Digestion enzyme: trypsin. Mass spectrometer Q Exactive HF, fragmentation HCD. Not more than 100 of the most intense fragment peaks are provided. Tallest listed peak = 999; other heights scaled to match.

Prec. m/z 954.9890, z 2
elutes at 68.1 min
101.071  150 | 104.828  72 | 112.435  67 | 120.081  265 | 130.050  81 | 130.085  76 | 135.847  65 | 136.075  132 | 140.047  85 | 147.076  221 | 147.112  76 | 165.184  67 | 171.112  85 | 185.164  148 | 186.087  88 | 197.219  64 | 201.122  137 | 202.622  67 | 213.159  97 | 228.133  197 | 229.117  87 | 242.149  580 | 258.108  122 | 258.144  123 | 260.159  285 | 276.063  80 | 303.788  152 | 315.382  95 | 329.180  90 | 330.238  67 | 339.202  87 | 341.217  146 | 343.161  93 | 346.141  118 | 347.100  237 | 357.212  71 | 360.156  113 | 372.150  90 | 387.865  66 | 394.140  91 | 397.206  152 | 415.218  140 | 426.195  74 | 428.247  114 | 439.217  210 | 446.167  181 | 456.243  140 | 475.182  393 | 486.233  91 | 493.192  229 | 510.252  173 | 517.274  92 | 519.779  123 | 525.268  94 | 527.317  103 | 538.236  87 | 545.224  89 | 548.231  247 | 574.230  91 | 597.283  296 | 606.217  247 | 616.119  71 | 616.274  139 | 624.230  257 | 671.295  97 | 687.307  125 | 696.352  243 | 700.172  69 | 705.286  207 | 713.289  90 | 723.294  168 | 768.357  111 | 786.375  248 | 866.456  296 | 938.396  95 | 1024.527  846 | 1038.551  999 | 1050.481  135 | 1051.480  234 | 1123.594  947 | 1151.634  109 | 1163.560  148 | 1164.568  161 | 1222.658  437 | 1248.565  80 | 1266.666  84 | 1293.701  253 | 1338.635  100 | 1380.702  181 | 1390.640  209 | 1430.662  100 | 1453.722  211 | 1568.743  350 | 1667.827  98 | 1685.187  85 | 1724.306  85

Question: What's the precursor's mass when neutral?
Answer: 1907.963 Da, calculated as (m/z − 1.00728) × 2.

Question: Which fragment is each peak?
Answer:
ion	m/z
y1 +K	147.112
y3 +YE	439.217
y4 +A	510.252
y5 +S	597.283
y6 +V	696.352
y8 +GI	866.456
y10 +AS	1024.527
y11 +V	1123.594
y12 +V	1222.658
y13 +A	1293.701
y14 +C(cam)	1453.722
y15 +D	1568.743
y16 +V	1667.827
b3 +AGI	242.149
b4 +V	341.217
b5 +D	456.243
b6 +C(cam)	616.274
b7 +A	687.307
b8 +V	786.375
y1-NH3	130.085
y2-H2O	258.144
b8-H2O	768.357
a2	101.071
a5	428.247
internal ASGI	329.180
internal DC(cam)A	347.100
internal VVAS	357.212
internal VDC(cam)A	446.167
imm. Y	136.075

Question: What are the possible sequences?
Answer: AGIVDC(cam)AVVASGIVSAYEK
ID confidence: 99%